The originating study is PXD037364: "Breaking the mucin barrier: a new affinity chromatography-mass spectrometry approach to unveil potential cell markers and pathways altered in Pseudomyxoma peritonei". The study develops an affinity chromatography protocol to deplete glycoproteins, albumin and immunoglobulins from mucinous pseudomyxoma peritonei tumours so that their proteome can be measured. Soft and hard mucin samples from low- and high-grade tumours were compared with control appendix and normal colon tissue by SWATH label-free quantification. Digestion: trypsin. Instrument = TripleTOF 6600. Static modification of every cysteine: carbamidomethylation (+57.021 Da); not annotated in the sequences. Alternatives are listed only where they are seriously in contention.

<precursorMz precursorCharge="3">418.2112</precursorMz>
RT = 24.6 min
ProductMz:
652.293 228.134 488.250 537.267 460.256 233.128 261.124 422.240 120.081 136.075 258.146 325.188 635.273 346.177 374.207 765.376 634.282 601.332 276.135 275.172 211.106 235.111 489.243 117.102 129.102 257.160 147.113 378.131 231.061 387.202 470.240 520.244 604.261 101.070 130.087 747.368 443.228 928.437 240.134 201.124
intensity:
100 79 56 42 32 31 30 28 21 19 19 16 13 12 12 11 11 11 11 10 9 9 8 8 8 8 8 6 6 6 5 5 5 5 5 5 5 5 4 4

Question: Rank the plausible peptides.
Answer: VQPYLDDFQK
Estimated confidence: firm, 99%

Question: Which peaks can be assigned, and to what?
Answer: 101.070 (immonium Q) | 120.081 (immonium F) | 129.102 (y1-H2O+) | 130.087 (y1-NH3+) | 136.075 (immonium Y) | 147.113 (y1+) | 211.106 (b2-NH3+) | 228.134 (b2+) | 231.061 (internal DD) | 233.128 (internal PY-CO) | 257.160 (y2-H2O+) | 258.146 (y2-NH3+) | 261.124 (internal PY) | 275.172 (y2+) | 276.135 (internal FQ) | 325.188 (b3+) | 374.207 (internal PYL) | 378.131 (internal DDF) | 422.240 (y3+) | 460.256 (a4+) | 470.240 (b4-H2O+) | 488.250 (b4+) | 520.244 (y4-NH3+) | 537.267 (y4+) | 601.332 (b5+) | 604.261 (internal PYLDD) | 634.282 (y5-H2O+) | 635.273 (y5-NH3+) | 652.293 (y5+) | 747.368 (y6-H2O+) | 765.376 (y6+) | 928.437 (y7+)

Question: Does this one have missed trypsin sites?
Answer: It has none.

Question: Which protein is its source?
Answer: Apolipoprotein A-I (APOA1, P02647, Homo sapiens), residues 121 to 130.